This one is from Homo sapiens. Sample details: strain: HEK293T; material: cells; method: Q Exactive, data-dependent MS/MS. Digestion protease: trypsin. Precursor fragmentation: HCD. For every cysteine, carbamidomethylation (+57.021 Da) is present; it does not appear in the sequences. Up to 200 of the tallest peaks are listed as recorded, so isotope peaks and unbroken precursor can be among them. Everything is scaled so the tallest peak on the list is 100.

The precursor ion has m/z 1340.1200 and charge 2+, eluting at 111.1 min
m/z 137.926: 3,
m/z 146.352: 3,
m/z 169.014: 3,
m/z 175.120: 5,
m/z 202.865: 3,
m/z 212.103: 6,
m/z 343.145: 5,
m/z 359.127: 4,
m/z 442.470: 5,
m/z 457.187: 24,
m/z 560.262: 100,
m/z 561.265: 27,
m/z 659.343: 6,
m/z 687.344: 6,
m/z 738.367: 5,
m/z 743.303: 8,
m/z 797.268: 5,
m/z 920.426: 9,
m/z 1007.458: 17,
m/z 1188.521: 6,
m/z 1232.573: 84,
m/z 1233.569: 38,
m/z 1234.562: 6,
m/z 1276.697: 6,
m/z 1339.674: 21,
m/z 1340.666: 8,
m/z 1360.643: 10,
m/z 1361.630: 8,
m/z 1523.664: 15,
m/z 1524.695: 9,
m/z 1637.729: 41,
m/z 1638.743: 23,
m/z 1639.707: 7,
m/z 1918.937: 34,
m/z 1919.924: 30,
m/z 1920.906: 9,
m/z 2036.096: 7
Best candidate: TTTPNMNPAINYQPQSSSSVPCQR via the M+1 peak
Conf.: likely, 75%
Alternatives: TTTPN[Deamidated]MNPAINYQPQSSSSVPCQR (long shot, 5%); TTTPNMN[Deamidated]PAINYQPQSSSSVPCQR (long shot, 5%)
Observed mass: 2678.225 Da (M+1 peak)
Labelled peaks for the first candidate: [(560.262, "y4"), (1232.573, "y11"), (1637.729, "y14"), (1233.569, "y11 isotope"), (1918.937, "y17"), (1919.924, "y17 isotope"), (561.265, "y4 isotope"), (457.187, "int(PNMN)"), (1638.743, "y14 isotope"), (1007.458, "y9"), (1360.643, "y12"), (920.426, "y8"), (743.303, "b7-17"), (212.103, "int(PN)"), (1234.562, "y11 2nd isotope"), (687.344, "int(PAINYQ)"), (343.145, "int(PNM)"), (175.120, "y1")]